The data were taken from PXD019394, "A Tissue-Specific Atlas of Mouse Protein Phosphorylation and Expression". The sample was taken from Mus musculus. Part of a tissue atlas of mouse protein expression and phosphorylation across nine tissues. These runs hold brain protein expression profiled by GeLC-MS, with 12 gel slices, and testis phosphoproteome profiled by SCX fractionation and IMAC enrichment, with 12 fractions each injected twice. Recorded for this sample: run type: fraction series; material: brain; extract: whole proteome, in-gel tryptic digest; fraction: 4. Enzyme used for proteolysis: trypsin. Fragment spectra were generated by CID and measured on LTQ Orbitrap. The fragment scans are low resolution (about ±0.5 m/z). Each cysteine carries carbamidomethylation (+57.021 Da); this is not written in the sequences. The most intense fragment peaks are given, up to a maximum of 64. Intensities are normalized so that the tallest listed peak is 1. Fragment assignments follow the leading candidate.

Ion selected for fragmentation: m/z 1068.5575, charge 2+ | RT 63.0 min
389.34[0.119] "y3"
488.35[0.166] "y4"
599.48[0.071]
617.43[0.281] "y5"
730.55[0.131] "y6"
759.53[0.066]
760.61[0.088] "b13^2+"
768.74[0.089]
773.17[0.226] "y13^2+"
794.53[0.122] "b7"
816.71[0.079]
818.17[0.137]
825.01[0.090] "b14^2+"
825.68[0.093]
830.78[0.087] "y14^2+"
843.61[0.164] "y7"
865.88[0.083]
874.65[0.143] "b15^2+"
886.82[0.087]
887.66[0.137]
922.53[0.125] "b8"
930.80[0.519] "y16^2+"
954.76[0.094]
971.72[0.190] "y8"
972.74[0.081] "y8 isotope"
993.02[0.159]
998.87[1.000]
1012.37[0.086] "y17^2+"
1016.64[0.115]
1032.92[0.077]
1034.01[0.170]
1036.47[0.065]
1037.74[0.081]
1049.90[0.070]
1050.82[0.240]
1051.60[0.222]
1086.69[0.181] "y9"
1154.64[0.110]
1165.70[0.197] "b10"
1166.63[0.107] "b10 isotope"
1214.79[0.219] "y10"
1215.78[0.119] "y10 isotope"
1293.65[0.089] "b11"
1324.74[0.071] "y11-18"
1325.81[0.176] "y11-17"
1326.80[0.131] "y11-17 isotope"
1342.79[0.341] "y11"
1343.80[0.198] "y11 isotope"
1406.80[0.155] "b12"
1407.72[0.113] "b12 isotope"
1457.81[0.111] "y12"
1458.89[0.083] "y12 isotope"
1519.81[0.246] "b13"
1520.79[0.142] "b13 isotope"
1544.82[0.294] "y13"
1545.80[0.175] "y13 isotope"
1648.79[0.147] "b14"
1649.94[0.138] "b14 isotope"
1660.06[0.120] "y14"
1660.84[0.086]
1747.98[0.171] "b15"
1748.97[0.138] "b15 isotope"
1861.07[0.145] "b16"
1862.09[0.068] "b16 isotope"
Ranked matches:
  LYSLDSDQKDQLIEVIEK, probability 0.99
Modified residues: none
Formula: C94H154N22O34
Theoretical neutral mass: 2135.0998 Da
Precursor error: +0.3 ppm
Bond coverage: 15 of 17
Source protein: AP-3 complex subunit beta-2 (Ap3b2, Q9JME5)
Organism: Mus musculus
Precursor neutral mass: 2135.100 Da
Residues the ladder does not order: S3-L4, E17-K18